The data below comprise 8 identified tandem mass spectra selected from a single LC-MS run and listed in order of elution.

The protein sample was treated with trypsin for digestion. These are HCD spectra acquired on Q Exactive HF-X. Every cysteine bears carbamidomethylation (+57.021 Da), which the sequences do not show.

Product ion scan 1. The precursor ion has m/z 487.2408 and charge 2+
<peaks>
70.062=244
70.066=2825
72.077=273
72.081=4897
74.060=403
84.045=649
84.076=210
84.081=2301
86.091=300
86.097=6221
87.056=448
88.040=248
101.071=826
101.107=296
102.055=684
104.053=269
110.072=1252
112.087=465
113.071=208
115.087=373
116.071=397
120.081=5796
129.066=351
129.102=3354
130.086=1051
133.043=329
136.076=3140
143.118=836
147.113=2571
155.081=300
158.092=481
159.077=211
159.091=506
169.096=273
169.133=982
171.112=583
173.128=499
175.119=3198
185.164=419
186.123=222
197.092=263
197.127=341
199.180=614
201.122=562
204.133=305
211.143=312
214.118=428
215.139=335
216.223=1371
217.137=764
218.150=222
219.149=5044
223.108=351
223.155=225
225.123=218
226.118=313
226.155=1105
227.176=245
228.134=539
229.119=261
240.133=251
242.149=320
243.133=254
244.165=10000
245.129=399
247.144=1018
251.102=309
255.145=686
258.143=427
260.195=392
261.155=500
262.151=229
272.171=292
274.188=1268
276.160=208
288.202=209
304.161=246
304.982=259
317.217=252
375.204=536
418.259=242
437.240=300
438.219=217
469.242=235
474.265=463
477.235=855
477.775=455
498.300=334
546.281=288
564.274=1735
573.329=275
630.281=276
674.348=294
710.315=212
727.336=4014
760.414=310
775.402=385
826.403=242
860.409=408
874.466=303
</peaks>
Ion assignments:
| m/z | ion |
|---|---|
| 175.119 | y1 |
| 262.151 | y2 |
| 564.274 | y6 |
| 727.336 | y7 |
| 826.403 | y8 |
| 247.144 | b2 |
| 158.092 | y1-NH3 |
| 710.315 | y7-NH3 |
| 219.149 | a2 |
| 72.081 | V immonium |
| 112.087 | R-NH3 immonium |
| 120.081 | F immonium |
| 136.076 | Y immonium |
ID: FVYSGSASR 99%
PTMs: none
Mass error: +0.6 ppm
Explained intensity: 33%
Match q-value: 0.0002

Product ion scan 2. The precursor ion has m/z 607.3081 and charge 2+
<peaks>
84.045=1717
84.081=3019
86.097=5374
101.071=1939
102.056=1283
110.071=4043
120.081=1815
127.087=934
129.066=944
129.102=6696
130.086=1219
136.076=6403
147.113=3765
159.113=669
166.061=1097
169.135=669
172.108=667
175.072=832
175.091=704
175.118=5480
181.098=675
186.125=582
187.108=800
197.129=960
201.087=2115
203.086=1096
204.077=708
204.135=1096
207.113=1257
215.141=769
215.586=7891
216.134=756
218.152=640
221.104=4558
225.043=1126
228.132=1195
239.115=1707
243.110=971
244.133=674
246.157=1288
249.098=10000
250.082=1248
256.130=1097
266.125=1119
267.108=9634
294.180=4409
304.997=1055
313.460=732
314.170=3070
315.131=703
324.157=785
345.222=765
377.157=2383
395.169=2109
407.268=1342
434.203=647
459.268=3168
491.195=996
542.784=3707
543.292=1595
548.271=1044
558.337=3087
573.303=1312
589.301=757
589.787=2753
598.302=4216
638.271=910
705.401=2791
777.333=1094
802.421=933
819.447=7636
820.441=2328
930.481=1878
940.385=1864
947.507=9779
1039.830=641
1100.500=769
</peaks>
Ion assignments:
| m/z | ion |
|---|---|
| 175.118 | y1 |
| 246.157 | y2 |
| 345.222 | y3 |
| 459.268 | y4 |
| 558.337 | y5 |
| 705.401 | y6 |
| 819.447 | y7 |
| 947.507 | y8 |
| 542.784 | y9++ |
| 267.108 | b2 |
| 395.169 | b3 |
| 802.421 | y7-NH3 |
| 930.481 | y8-NH3 |
| 249.098 | b2-H2O |
| 377.157 | b3-H2O |
| 491.195 | b4-H2O |
| 638.271 | b5-H2O |
| 102.056 | a1 |
| 239.115 | a2 |
| 598.302 | precursor-H2O++ |
| 243.110 | internal QN |
| 266.125 | internal HQ |
| 84.045 | E-H2O immonium |
| 101.071 | Q immonium |
| 110.071 | H immonium |
| 120.081 | F immonium |
ID: EHQNFVNVAR 99%
PTMs: none
Mass error: +1.4 ppm
Explained intensity: 49%
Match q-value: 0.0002

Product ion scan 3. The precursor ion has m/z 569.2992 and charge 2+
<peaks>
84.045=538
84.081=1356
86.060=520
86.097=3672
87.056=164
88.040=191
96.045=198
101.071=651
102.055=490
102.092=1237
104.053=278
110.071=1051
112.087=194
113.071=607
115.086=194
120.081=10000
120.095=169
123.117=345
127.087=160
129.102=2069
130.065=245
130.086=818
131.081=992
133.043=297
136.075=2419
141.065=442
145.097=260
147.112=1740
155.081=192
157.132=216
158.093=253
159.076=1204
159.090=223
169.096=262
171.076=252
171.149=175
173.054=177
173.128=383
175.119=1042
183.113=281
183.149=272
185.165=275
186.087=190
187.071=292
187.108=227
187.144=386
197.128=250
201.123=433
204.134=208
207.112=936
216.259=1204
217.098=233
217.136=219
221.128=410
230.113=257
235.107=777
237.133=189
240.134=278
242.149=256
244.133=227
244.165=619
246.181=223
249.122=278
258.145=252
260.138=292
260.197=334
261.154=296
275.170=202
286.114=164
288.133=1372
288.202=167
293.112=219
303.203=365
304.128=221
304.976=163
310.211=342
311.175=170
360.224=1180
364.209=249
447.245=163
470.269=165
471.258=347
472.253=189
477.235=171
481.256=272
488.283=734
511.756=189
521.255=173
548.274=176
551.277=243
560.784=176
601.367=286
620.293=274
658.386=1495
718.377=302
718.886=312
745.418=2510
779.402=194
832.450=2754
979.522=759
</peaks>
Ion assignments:
| m/z | ion |
|---|---|
| 147.112 | y1 |
| 246.181 | y2 |
| 303.203 | y3 |
| 360.224 | y4 |
| 488.283 | y5 |
| 601.367 | y6 |
| 658.386 | y7 |
| 745.418 | y8 |
| 832.450 | y9 |
| 979.522 | y10 |
| 159.076 | b2 |
| 129.102 | y1-H2O |
| 130.086 | y1-NH3 |
| 471.258 | y5-NH3 |
| 364.209 | y8-H2O++ |
| 481.256 | y10-H2O++ |
| 141.065 | b2-H2O |
| 288.133 | b3-H2O |
| 131.081 | a2 |
| 560.784 | precursor-NH3++ |
| 158.093 | internal QG-CO |
| 186.087 | internal QG |
| 207.112 | internal FS-CO |
| 217.098 | internal FS-H2O |
| 221.128 | internal TF-CO |
| 235.107 | internal FS |
| 240.134 | internal SGL-H2O |
| 242.149 | internal LQ |
| 249.122 | internal TF |
| 258.145 | internal SGL |
| 84.045 | Q-NH3 immonium |
| 84.081 | K-NH3 immonium |
| 86.097 | L/I immonium |
| 101.071 | Q immonium |
| 120.081 | F immonium |
ID: GTFSSGLQGGVK 99%
PTMs: none
Mass error: +1.1 ppm
Explained intensity: 64%
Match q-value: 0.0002

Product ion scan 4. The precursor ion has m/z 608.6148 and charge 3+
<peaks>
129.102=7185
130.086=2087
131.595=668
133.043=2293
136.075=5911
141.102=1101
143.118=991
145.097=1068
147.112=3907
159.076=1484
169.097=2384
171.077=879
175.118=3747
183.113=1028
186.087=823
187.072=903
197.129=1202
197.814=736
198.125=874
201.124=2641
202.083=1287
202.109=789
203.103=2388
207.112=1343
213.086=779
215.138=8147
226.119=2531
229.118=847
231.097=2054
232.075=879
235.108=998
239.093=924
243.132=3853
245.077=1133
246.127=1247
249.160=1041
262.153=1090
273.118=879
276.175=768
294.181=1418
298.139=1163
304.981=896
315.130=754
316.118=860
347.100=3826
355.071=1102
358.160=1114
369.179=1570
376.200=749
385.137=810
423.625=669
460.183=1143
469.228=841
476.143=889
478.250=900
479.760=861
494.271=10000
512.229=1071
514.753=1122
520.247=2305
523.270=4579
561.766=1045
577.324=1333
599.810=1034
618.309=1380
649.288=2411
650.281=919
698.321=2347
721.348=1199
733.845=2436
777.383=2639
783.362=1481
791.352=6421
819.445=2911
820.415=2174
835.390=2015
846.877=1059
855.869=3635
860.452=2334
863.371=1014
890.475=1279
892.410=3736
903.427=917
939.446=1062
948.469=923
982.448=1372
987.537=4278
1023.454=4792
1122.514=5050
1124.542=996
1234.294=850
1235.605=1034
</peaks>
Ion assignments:
| m/z | ion |
|---|---|
| 175.118 | y1 |
| 262.153 | y2 |
| 520.247 | y5 |
| 649.288 | y6 |
| 777.383 | y7 |
| 892.410 | y8 |
| 1023.454 | y9 |
| 512.229 | y9++ |
| 1122.514 | y10 |
| 561.766 | y10++ |
| 1235.605 | y11 |
| 618.309 | y11++ |
| 698.321 | y12++ |
| 733.845 | y13++ |
| 791.352 | y14++ |
| 855.869 | y15++ |
| 243.132 | b2 |
| 358.160 | b3 |
| 846.877 | y15-H2O++ |
| 783.362 | b7-H2O |
| 215.138 | a2 |
| 347.100 | internal DAC |
| 460.183 | internal DACI |
| 476.143 | internal EDAC |
| 133.043 | C(cam) immonium |
ID: IEDACIVMDKESGNSR 99%
PTMs: only the fixed ones
Mass error: +2.0 ppm
Explained intensity: 38%
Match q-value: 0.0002

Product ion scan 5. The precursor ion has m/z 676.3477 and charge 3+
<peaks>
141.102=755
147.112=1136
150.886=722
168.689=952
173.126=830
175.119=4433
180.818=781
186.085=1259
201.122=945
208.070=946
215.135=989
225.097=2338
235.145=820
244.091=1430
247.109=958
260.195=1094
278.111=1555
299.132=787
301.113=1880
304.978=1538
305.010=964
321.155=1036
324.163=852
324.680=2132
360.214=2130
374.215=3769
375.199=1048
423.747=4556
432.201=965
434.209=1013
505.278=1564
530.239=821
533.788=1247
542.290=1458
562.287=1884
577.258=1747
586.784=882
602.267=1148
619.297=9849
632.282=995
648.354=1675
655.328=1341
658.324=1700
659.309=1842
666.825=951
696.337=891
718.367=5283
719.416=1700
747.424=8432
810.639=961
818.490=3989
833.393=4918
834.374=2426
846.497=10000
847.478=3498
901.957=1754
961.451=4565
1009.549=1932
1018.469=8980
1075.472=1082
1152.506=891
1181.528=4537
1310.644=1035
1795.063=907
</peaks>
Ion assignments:
| m/z | ion |
|---|---|
| 175.119 | y1 |
| 434.209 | y3 |
| 562.287 | y4 |
| 619.297 | y5 |
| 718.367 | y6 |
| 833.393 | y7 |
| 961.451 | y9 |
| 1018.469 | y10 |
| 1181.528 | y11 |
| 901.957 | y17++ |
| 225.097 | b2 |
| 324.163 | b3 |
| 648.354 | b6 |
| 324.680 | b6++ |
| 747.424 | b7 |
| 374.215 | b7++ |
| 846.497 | b8 |
| 423.747 | b8++ |
| 1009.549 | b9 |
| 505.278 | b9++ |
| 533.788 | b10++ |
| 655.328 | b13++ |
| 602.267 | y5-NH3 |
| 632.282 | y12-NH3++ |
| 818.490 | a8 |
| 186.085 | internal GQ |
| 244.091 | internal GAD |
| 278.111 | internal YGG |
| 301.113 | internal GGAD |
ID: SHVRPAVVYGGADVGQQMR 99%
PTMs: none
Mass error: +2.3 ppm
Explained intensity: 70%
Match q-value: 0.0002

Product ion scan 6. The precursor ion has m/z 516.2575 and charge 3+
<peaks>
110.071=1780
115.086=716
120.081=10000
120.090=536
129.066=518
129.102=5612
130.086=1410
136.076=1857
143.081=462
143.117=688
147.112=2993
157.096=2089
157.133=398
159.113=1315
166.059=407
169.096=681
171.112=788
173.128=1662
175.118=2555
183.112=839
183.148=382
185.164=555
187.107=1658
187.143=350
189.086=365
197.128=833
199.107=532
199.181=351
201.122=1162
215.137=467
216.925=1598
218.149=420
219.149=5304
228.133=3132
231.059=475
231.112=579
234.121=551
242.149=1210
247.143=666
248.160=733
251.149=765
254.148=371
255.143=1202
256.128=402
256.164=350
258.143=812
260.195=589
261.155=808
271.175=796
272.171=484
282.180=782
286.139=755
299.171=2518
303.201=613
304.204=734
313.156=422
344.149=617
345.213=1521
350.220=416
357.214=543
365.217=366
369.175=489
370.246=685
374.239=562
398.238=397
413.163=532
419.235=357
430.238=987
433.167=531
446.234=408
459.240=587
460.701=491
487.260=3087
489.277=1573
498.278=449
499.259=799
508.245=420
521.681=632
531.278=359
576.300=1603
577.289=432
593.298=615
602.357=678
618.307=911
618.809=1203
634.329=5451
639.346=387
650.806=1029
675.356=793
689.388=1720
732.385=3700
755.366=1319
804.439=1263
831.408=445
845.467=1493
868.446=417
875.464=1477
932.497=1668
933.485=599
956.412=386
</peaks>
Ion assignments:
| m/z | ion |
|---|---|
| 147.112 | y1 |
| 248.160 | y2 |
| 345.213 | y3 |
| 531.278 | y5 |
| 618.307 | y6 |
| 755.366 | y7 |
| 868.446 | y8 |
| 508.245 | y9++ |
| 593.298 | y11++ |
| 650.806 | y12++ |
| 247.143 | b2 |
| 129.102 | y1-H2O |
| 130.086 | y1-NH3 |
| 618.809 | y12-CH4SO++ |
| 219.149 | a2 |
| 286.139 | internal DGL |
| 110.071 | H immonium |
| 120.081 | F immonium |
ID: FVDGLM(ox)IHSGEPTK 99%
PTMs: oxidation on M6
Mass error: +0.6 ppm
Explained intensity: 32%
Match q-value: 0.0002

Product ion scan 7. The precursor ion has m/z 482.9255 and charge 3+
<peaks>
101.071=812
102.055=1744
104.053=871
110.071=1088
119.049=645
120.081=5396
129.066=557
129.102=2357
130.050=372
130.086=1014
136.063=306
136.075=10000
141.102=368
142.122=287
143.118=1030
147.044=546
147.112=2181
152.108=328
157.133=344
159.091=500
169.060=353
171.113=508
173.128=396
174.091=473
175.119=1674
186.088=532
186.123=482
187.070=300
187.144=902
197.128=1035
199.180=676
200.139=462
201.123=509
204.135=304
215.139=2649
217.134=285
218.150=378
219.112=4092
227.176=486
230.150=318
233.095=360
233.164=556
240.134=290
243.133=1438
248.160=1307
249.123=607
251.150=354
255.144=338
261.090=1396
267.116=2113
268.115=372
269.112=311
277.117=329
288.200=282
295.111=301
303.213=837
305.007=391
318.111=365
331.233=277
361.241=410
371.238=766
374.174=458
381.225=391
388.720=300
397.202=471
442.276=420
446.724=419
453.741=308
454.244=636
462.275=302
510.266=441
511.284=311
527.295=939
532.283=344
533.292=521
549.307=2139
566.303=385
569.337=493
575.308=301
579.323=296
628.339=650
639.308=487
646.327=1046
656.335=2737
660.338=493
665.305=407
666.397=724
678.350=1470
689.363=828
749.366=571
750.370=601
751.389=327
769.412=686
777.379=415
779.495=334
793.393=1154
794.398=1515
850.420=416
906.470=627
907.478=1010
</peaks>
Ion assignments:
| m/z | ion |
|---|---|
| 147.112 | y1 |
| 248.160 | y2 |
| 361.241 | y3 |
| 549.307 | y5 |
| 678.350 | y6 |
| 527.295 | b4 |
| 656.335 | b5 |
| 769.412 | b6 |
| 129.102 | y1-H2O |
| 130.086 | y1-NH3 |
| 230.150 | y2-H2O |
| 532.283 | y5-NH3 |
| 660.338 | y6-H2O |
| 381.225 | b3-NH3 |
| 510.266 | b4-NH3 |
| 255.144 | b4-H2O++ |
| 639.308 | b5-NH3 |
| 101.071 | a1 |
| 628.339 | a5 |
| 102.055 | E immonium |
| 104.053 | M immonium |
ID: QRIEELEGMLTK 99%
PTMs: none
Mass error: -0.1 ppm
Explained intensity: 25%
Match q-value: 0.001

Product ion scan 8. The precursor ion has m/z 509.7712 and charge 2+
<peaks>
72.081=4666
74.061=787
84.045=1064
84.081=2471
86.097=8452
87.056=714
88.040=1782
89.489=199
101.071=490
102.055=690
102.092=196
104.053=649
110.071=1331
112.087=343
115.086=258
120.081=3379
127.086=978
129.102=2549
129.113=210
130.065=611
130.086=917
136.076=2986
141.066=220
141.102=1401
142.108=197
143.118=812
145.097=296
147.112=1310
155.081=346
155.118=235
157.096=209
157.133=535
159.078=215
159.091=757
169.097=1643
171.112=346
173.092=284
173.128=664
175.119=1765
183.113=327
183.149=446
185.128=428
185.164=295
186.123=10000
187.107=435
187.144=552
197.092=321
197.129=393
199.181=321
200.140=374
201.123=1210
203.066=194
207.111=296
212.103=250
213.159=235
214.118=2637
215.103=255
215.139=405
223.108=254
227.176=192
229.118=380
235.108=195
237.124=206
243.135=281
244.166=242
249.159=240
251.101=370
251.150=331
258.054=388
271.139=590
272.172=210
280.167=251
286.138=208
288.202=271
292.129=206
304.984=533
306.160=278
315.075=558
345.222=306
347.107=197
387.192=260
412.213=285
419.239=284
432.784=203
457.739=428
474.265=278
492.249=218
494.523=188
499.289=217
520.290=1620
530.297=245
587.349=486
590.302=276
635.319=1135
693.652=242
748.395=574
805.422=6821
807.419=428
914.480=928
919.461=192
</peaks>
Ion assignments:
| m/z | ion |
|---|---|
| 175.119 | y1 |
| 306.160 | y2 |
| 419.239 | y3 |
| 520.290 | y4 |
| 635.319 | y5 |
| 748.395 | y6 |
| 805.422 | y7 |
| 214.118 | b2 |
| 271.139 | b3 |
| 197.092 | b2-NH3 |
| 87.056 | a1 |
| 186.123 | a2 |
| 129.102 | internal VG-CO |
| 143.118 | internal GL-CO |
| 157.096 | internal VG |
| 171.112 | internal GL |
| 187.144 | internal TI-CO |
| 197.129 | internal TI-H2O |
| 201.123 | internal LD-CO |
| 215.139 | internal TI |
| 229.118 | internal LD |
| 286.138 | internal GLD |
| 72.081 | V immonium |
| 74.061 | T immonium |
| 86.097 | L/I immonium |
| 88.040 | D immonium |
| 104.053 | M immonium |
| 112.087 | R-NH3 immonium |
| 129.113 | R immonium |
ID: NVGLDTIMR 99%
PTMs: none
Mass error: +0.1 ppm
Explained intensity: 57%
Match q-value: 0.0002